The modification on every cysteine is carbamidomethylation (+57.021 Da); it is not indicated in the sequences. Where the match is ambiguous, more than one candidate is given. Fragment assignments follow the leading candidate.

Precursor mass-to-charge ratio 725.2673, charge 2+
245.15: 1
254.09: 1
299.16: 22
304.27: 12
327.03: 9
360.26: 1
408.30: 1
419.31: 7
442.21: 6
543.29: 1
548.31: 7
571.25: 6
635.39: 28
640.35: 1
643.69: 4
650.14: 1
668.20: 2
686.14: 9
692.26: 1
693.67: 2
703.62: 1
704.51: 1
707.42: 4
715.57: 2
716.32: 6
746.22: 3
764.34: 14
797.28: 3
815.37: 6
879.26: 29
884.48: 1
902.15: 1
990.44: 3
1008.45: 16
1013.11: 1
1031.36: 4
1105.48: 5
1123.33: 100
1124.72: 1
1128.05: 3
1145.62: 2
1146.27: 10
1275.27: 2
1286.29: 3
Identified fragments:
ion	m/z
y2 +ER	304.27
y3 +D	419.31
y4 +E	548.31
y5 +S	635.39
y6 +E	764.34
y7 +D	879.26
y8 +E	1008.45
y9 +D	1123.33
y10++ +Y	643.69
b2 +YY	327.03
b3 +D	442.21
b4 +E	571.25
b5 +D	686.14
b6 +E	815.37
b8 +SE	1031.36
b9 +D	1146.27
y6-H2O	746.22
y8-H2O	990.44
y9-H2O	1105.48
b6-H2O	797.28
a2	299.16
parent-H2O++	716.32
ID: YYDEDESEDER
Confidence in the match: 99%
Close rivals: none in contention
Molecular formula: C59H80N14O29 | Calculated monoisotopic mass: 1448.5216 Da | Precursor error: -1.0 ppm | Matched intensity: 90% | Bonds covered: 9 of 10 | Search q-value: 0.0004

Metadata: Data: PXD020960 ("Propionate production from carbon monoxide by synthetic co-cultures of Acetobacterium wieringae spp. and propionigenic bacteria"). The study's record names Acetobacterium wieringae and Anaerotignum neopropionicum DSM 3847. Sample details: strain: Acetobacterium wieringae strain JM + Anaerotignum neopropionicum DSM 3847; material: cell pellet; treatment: carbon monoxide with 20 mM acetate; medium: basal medium with 1 mM formate, 0.1 g/L yeast extract, 20 mM acetate, CO/N2/CO2 (50:30:20) headspace; time: day 4; extract: SDS lysate, in-gel trypsin digest; fraction: gel slice 2. Proteins were cut into peptides with trypsin. How were the spectra acquired? On LTQ Orbitrap, using CID. Fragment tolerance: 0.5 m/z.